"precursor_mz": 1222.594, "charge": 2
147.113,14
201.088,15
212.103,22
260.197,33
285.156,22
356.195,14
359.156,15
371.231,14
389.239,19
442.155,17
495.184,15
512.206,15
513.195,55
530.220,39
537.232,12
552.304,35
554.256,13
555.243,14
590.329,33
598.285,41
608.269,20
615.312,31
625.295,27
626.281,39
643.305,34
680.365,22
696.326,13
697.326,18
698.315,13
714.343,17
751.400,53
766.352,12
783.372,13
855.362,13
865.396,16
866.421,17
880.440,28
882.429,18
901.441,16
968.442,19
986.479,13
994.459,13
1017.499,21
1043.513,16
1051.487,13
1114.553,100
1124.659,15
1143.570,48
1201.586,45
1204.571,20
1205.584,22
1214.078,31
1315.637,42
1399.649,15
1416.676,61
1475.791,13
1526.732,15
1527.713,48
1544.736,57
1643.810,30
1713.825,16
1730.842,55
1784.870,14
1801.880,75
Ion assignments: y1 (147.113) | int. AE (201.088) | b3-H2O (212.103) | y2 (260.197) | int. NGI (285.156) | int. NGIA (356.195) | b4 (359.156) | y3-H2O (371.231) | y3 (389.239) | b6-H2O (512.206) | b6-NH3 (513.195) | b6 (530.220) | y4 (552.304) | a7 (615.312) | b7-H2O (625.295) | b7-NH3 (626.281) | b7 (643.305) | y5 (680.365) | b8-H2O (696.326) | b8 (714.343) | y6 (751.400) | b9-H2O (783.372) | y7 (880.440) | b10-H2O (882.429) | y16^2 (901.441) | y8 (1017.499) | y19^2 (1043.513) | y9 (1114.553) | y10 (1201.586) | precursor-NH3^2 (1214.078) | y11 (1315.637) | y12-NH3 (1399.649) | y12 (1416.676) | y13-H2O (1526.732) | y13-NH3 (1527.713) | y13 (1544.736) | y14 (1643.810) | y15-NH3 (1713.825) | y15 (1730.842) | y16 (1801.880)
Best hit: ASAENGIASVQTNSPHEAQYELK (more likely than not, 65%); else ASAENGIASVQTNSPHEAQYEIK (less likely, 35%)
Mass alone cannot separate the I and L versions.
Neutral mass: 2443.173 Da

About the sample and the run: Proteins were proteolysed with trypsin. Note that the instrument was Q Exactive.